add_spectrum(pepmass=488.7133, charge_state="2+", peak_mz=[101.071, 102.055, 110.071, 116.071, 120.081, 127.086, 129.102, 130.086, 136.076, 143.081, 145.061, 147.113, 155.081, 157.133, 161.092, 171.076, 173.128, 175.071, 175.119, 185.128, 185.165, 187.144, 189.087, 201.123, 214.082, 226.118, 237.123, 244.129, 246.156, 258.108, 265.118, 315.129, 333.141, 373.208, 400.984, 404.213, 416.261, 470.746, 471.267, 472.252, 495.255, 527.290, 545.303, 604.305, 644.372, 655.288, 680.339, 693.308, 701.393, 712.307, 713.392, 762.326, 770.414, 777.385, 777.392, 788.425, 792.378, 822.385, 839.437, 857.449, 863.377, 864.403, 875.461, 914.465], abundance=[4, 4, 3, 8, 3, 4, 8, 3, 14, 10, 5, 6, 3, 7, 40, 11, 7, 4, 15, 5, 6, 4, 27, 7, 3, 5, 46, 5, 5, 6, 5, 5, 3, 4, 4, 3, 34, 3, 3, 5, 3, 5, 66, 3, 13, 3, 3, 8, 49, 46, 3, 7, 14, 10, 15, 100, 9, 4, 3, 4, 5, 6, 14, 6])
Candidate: TYGC(+57.02)SNFK
Assignment confidence: 95%
Competing matches: none in contention
PTMs: carbamidomethylation on C4
Chemical formula: C42H61N11O14S
Theoretical neutral mass: 975.4120 Da
Precursor mass error: +0.0 ppm
Matched intensity: 19%
Bond coverage: 4 of 7
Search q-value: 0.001
Observed mass: 975.412 Da
Order not shown by the fragments: T1-Y2, S5-F7
Identified fragments:
120.081 → immonium F
129.102 → y1-H2O
130.086 → y1-NH3
136.076 → immonium Y
147.113 → y1
237.123 → a2
265.118 → b2
495.255 → y4
655.288 → y5
712.307 → y6

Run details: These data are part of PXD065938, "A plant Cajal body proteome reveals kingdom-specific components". The sample is from Nicotiana benthamiana. The sample: material: leaf nuclear fractions and isolated Cajal bodies; extract: fluorescence-activated sorted nuclei and particles, crosslink reversed; method: label-free, Orbitrap Exploris 480, top20 HCD; pooled peak list. Proteolysis was carried out with trypsin. Peaks come from MaxQuant's processed lists, in which most multiply charged fragments are given as 1+.